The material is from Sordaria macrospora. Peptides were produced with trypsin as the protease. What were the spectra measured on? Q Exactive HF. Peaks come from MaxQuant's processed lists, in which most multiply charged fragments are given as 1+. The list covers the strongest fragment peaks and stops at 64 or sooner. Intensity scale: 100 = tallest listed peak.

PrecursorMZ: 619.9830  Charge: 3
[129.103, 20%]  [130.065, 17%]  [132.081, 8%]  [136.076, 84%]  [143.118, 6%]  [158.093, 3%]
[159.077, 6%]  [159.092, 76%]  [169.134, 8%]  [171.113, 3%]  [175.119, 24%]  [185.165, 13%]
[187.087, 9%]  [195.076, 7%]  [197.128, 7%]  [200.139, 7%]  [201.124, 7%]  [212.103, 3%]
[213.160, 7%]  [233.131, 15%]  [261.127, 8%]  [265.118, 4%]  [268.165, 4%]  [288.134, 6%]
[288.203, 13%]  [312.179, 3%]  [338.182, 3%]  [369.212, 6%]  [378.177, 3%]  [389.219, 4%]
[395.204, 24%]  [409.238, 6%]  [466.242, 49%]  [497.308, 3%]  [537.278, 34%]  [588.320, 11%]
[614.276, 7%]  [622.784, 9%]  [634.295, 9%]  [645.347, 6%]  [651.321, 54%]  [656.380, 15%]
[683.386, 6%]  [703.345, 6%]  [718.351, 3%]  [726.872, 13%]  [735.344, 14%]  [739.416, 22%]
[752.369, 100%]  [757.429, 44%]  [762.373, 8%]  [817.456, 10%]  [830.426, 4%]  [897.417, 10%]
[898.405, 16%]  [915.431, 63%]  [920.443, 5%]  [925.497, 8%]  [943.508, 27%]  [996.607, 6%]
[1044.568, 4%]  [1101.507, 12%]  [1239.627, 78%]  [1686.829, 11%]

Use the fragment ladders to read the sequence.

The neutral mass calculated from the precursor m/z 619.9830 and charge 3+ is 1856.927 Da.

Reading from the C-terminal end, the y series starts at water plus a proton (19.018):
y1 175.119: +156.101 = R
y2 338.182: +163.063 = Y
y3 395.204: +57.022 = G
y4 466.242: +71.038 = A
y5 537.278: +71.036 = A
y6 651.321: +114.043 = N
y7 752.369: +101.048 = T
y8 915.431: +163.062 = Y
y9 1101.507: +186.076 = W
Beyond the last y ion, up to the whole peptide (MH+): 756.43 = residues not identified by this step

b-ion series, N-terminus onward, starting at 1.007 (a proton):
b2 261.127: +260.120 = maybe L/I + M(+15.99), or P + Y; order not shown
b3 389.219: +128.092 = K
b 656.380: +267.161 = residues not identified by this step
b 757.429: +101.049 = T
b 943.508: +186.079 = W

So far the sequence reads [gap 260.120]K[gap 267.161]TWYTNAAGYR, with masses in place of the unread parts.

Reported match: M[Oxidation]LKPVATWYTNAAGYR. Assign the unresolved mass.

- M[Oxidation]L: calculated 260.119, observed 260.120
- PVA: calculated 267.158, observed 267.161
Its calculated mass is 1856.924 Da, and the precursor gives 1856.927.

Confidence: 99%
Ion assignments: 136.08 is imm. Y | 143.12 is internal-VA-CO | 158.09 is y1-NH3 | 159.09 is imm. W | 171.11 is internal-VA | 175.12 is y1 | 197.13 is b2-CH4SO | 233.13 is a2 | 261.13 is b2 | 265.12 is internal-YT | 268.17 is internal-PVA | 288.13 is internal-TW | 338.18 is y2 | 369.21 is internal-PVAT | 378.18 is y3-NH3 | 389.22 is b3 | 395.20 is y3 | 466.24 is y4 | 537.28 is y5 | 634.30 is y6-NH3 | 651.32 is y6 | 656.38 is b6 | 735.34 is y7-NH3 | 739.42 is b7-H2O | 752.37 is y7 | 757.43 is b7 | 897.42 is y8-H2O | 898.41 is y8-NH3 | 915.43 is y8 | 925.50 is b8-H2O | 943.51 is b8 | 1101.51 is y9